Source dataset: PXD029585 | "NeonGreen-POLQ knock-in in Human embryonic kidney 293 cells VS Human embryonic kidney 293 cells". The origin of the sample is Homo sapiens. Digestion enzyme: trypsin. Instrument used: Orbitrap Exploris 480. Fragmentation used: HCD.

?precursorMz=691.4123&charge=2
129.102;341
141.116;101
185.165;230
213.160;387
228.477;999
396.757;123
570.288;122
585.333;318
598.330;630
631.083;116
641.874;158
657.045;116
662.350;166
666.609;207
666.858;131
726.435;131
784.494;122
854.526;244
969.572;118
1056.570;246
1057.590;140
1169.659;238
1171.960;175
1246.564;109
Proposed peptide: VLLSDKKPTPQR [confident, 99%]
Calculated mass: 1380.8089 Da; Share of listed intensity explained: 48%; Protein: BTB/POZ domain-containing protein KCTD18 (KCTD18, Q6PI47); Location: 364-375; Taxon: Homo sapiens; Precursor neutral mass: 1380.810 Da; Order not fixed by the main ion series: S4-D5, P8-R12
Annotated peaks:
598.330: y5
213.160: b2
585.333: y10 2+
1056.570: y9
854.526: y7
1169.659: y10
185.165: a2
641.874: y11 2+
726.435: y6
784.494: b7